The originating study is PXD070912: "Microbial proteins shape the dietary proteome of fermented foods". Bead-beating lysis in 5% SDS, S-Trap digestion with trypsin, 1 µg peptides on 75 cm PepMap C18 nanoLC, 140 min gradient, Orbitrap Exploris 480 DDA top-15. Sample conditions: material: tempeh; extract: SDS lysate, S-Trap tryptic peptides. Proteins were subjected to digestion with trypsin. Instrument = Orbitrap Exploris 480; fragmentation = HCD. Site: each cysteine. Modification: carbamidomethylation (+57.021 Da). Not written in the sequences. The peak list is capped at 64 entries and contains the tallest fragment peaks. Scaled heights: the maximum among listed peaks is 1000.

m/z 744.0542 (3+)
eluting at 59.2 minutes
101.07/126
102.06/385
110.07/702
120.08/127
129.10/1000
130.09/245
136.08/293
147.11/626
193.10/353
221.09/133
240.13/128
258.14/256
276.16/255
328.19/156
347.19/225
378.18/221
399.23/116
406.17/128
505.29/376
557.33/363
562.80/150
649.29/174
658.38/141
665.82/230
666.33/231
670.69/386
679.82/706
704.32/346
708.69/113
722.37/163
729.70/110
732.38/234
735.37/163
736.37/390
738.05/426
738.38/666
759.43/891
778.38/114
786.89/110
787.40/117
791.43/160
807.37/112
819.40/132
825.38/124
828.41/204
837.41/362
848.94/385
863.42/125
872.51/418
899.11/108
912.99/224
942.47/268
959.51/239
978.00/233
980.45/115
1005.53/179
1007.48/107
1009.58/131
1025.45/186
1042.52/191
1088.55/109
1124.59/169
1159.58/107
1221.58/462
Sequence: GYGGAKDTIGSVDHITTPLAEK (confidence 99%)
Chemical formula: C97H156N26O34
Calculated mass: 2229.1277 Da
Precursor error: +5.8 ppm
Bond coverage: 15 of 21
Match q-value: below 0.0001
Peak labels: y1-H2O+ (129.10), y7+ (759.43), b14++ (679.82), imm(H) (110.07), prec-NH3+++ (738.38), y1+ (147.11), b13+ (1221.58), prec-H2O+++ (738.05), y8+ (872.51), b15++ (736.37), y20+++ (670.69), y16++ (848.94), imm(E) (102.06), y9++ (505.29), y5+ (557.33), b17++ (837.41), a2+ (193.10), imm(Y) (136.08), b19++ (942.47), y2-H2O+ (258.14), y2+ (276.16), y1-NH3+ (130.09), b20++ (978.00), y3+ (347.19), y17++ (912.99), a5+ (378.18), b17-H2O++ (828.41), b21++ (1042.52), y20++ (1005.53), b7+ (649.29), y10+ (1124.59), y15++ (791.43), y10++ (562.80), y6+ (658.38), b2+ (221.09), y9+ (1009.58), b5+ (406.17), b9+ (863.42), b16++ isotope (787.40), b16-NH3++ (778.38), b16++ (786.89), b12-H2O+ (1088.55), b11+ (1007.48)